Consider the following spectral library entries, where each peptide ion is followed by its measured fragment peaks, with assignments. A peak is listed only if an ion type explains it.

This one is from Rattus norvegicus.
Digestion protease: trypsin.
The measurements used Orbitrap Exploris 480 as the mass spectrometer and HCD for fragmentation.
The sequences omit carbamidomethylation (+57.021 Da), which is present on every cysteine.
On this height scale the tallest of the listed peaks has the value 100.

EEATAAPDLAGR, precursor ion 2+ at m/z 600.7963
231.099 : 8.8 = a2
241.081 : 11.3 = b2-18
259.092 : 13.9 = b2
413.168 : 8.7 = b4-18
416.261 : 22.9 = y4
611.317 : 9.6 = y6-17
628.343 : 100.0 = y6
699.381 : 60.4 = y7
770.415 : 48.4 = y8
871.462 : 31.5 = y9
942.507 : 20.8 = y10
Reliability: very high